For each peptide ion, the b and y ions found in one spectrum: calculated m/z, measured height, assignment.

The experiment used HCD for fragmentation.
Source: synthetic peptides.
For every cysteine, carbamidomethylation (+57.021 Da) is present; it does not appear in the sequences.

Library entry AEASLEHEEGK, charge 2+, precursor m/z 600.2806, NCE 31
147.113 = 22 = y1
201.087 = 100 = b2
204.134 = 45 = y2
272.124 = 25 = b3
462.219 = 17 = y4
464.722 = 19 = y8++
472.240 = 51 = b5
500.241 = 75 = y9++
564.762 = 32 = y10++
599.278 = 41 = y5
728.321 = 38 = y6
841.405 = 34 = y7
928.437 = 44 = y8
999.474 = 76 = y9

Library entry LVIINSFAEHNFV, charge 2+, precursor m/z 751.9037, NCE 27
118.086 = 1 = y1
213.160 = 100 = b2
265.155 = 5 = y2
326.244 = 67 = b3
379.198 = 2 = y3
439.328 = 8 = b4
516.257 = 17 = y4
532.743 = 1 = y9++
553.371 = 3 = b5
589.285 = 4 = y10++
619.830 = 4 = b11++
640.403 = 3 = b6
645.299 = 8 = y5
645.828 = 6 = y11++
693.364 = 4 = b12++
695.362 = 1 = y12++
716.336 = 15 = y6
863.405 = 13 = y7
950.437 = 21 = y8
1064.480 = 59 = y9
1124.610 = 1 = b10
1177.564 = 45 = y10
1238.653 = 3 = b11
1290.648 = 35 = y11
1389.716 = 1 = y12

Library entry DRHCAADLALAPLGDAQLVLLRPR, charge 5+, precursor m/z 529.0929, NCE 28
175.119 = 1 = y1
272.135 = 1 = b2
272.172 = 1 = y2
285.116 = 1 = b4++
320.635 = 1 = b5++
327.724 = 1 = y5++
337.487 = 1 = b9+++
355.901 = 1 = y9+++
356.153 = 1 = b6++
375.182 = 1 = b10+++
377.258 = 1 = y6++
394.244 = 1 = y10+++
398.861 = 2 = b11+++
409.194 = 1 = b3
413.251 = 1 = y11+++
413.667 = 17 = b7++
428.273 = 1 = y3
431.212 = 1 = b12+++
433.800 = 2 = y7++
450.945 = 1 = y12+++
470.209 = 36 = b8++
483.296 = 76 = y13+++
497.830 = 3 = y8++
505.727 = 100 = b9++
506.975 = 5 = y14+++
533.348 = 11 = y9++
541.357 = 1 = y4
562.269 = 35 = b10++
569.225 = 1 = b4
590.862 = 7 = y10++
597.788 = 24 = b11++
619.372 = 57 = y11++
640.262 = 1 = b5
646.314 = 1 = b12++
654.441 = 1 = y5
675.914 = 20 = y12++
711.299 = 1 = b6
724.441 = 46 = y13++
753.509 = 1 = y6
759.959 = 3 = y14++
788.880 = 1 = b15++
816.501 = 1 = y15++
826.326 = 2 = b7
866.593 = 1 = y7
939.410 = 1 = b8
1010.447 = 6 = b9
1123.531 = 1 = b10
1194.568 = 1 = b11

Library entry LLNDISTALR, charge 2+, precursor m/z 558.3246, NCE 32
175.119 = 7 = y1
227.175 = 25 = b2
288.203 = 2 = y2
341.218 = 3 = b3
359.240 = 4 = y3
445.241 = 1 = y8++
456.245 = 11 = b4
460.288 = 8 = y4
501.783 = 1 = y9++
547.320 = 53 = y5
569.329 = 1 = b5
660.404 = 30 = y6
757.409 = 1 = b7
775.431 = 24 = y7
889.474 = 100 = y8
1002.558 = 10 = y9

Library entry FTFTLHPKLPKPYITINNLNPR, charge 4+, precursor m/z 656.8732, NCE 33
175.119 = 21 = y1
249.123 = 67 = b2
272.172 = 26 = y2
386.215 = 39 = y3
420.738 = 4 = y7++
497.239 = 5 = b4
613.342 = 47 = y5
657.862 = 65 = y11++
672.390 = 14 = y17+++
727.385 = 100 = y6
743.767 = 10 = y19+++
747.382 = 10 = b6
770.436 = 19 = y13++
792.790 = 51 = y20+++
826.472 = 34 = y21+++
826.978 = 7 = y14++
840.469 = 37 = y7
842.485 = 11 = b14++
893.009 = 13 = b15++
939.552 = 59 = y16++
941.516 = 62 = y8
1054.600 = 24 = y9
1217.664 = 8 = y10
1314.716 = 17 = y11